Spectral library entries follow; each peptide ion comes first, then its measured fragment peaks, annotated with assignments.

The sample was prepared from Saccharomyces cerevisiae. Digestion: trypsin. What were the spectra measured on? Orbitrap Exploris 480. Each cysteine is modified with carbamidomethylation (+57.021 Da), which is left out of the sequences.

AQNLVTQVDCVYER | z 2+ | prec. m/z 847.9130
127.086 : 14
175.119 : 23 y1+
183.076 : 23 b2-NH3+
200.103 : 44 b2+
200.138 : 13 int(NL-CO)
201.124 : 9 int(VT)
210.124 : 13
228.134 : 11 int(NL)
238.119 : 40
297.119 : 9 b3-NH3+
314.146 : 33 b3+
315.128 : 35
352.161 : 59
399.234 : 13 a4+
400.217 : 9
427.230 : 14 b4+
428.211 : 10
437.250 : 13
465.245 : 41
467.225 : 14 y3+
564.312 : 8
669.301 : 15
726.324 : 25 y5+
784.328 : 15
841.352 : 25 y6+
883.399 : 14
940.418 : 25 y7+
1011.456 : 15
1068.477 : 24 y8+
1112.503 : 66 b10-NH3+
1150.521 : 13
1151.516 : 13 y9-H2O+
1168.546 : 8
1169.525 : 100 y9+
1211.571 : 30 b11-NH3+
1249.587 : 8
1268.594 : 42 y10+
1381.688 : 10 y11+
1438.703 : 11
1496.704 : 13
Estimated probability: 99%

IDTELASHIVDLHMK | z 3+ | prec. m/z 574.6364
101.071 : 39
110.071 : 77 Imm-H
120.081 : 20
129.102 : 44 y1-H2O+
136.076 : 17
147.113 : 23 y1+
159.113 : 51
175.119 : 16
183.113 : 27
201.123 : 74 a2+
215.139 : 41 int(EL-CO)
229.118 : 39 b2+
231.098 : 18 int(TE)
233.150 : 52
243.134 : 100 int(EL)
278.155 : 20 y2+
328.115 : 13 int(DTE-H2O)
329.182 : 21
342.202 : 23
346.124 : 13 int(DTE)
415.213 : 19 y3+
425.240 : 19
443.251 : 13
528.295 : 27 y4+
540.288 : 14 b10++
556.339 : 13
632.353 : 18 y11++
633.362 : 32
643.329 : 18 b6+
742.392 : 23 y6+
747.395 : 20 y13++
797.353 : 14
797.848 : 15
804.909 : 23 y14++
833.484 : 13
855.477 : 23 y7+
966.486 : 13
992.537 : 17 y8+
1079.566 : 28 b10+
1150.609 : 17 y10+
Estimated probability: 99%